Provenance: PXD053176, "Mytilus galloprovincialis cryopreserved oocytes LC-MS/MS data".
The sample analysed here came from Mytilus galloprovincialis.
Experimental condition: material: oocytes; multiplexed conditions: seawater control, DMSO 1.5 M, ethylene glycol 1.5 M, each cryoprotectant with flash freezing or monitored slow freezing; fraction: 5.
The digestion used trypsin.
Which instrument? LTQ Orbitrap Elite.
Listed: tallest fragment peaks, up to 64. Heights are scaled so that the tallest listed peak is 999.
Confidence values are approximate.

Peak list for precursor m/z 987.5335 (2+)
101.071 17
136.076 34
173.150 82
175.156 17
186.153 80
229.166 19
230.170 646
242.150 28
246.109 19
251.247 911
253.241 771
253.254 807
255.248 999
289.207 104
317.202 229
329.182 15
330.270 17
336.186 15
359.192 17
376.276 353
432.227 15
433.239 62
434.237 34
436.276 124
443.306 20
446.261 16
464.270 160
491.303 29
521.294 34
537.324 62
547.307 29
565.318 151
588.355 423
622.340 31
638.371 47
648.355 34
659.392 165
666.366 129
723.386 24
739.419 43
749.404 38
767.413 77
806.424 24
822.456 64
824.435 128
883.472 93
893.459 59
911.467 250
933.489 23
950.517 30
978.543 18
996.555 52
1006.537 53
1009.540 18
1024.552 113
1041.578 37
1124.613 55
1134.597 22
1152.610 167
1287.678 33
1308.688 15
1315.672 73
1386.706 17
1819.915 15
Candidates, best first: {"(tmt)-SFTTTGSLQYAPDK(tmt)": "75%", "anything else": "25%"}
Measured neutral mass: 1973.052 Da
Identified fragments: 230.170 -> intact tag, 588.355 -> y3, 376.276 -> y1, 911.467 -> b7, 317.202 -> b1, 1152.610 -> b9, 659.392 -> y4, 464.270 -> b2, 565.318 -> b3, 666.366 -> b4, 824.435 -> b6, 436.276 -> a2, 1024.552 -> b8, 289.207 -> a1, 883.472 -> a7, 767.413 -> b5, 1315.672 -> b10, 822.456 -> y5, 537.324 -> a3, 893.459 -> b7-H2O, 1124.613 -> a9, 1006.537 -> b8-H2O, 996.555 -> a8, 638.371 -> a4, 739.419 -> a5, 749.404 -> b5-H2O, 136.076 -> imm. Y, 648.355 -> b4-H2O, 1287.678 -> a10, 950.517 -> y6, 491.303 -> y2, 547.307 -> b3-H2O, 806.424 -> b6-H2O, 933.489 -> y6-NH3, 1134.597 -> b9-H2O, 246.109 -> internal-TGS, 359.192 -> internal-TGSL, 1386.706 -> b11, 101.071 -> imm. Q, 446.261 -> b2-H2O, 329.182 -> internal-SLQ, 1308.688 -> y10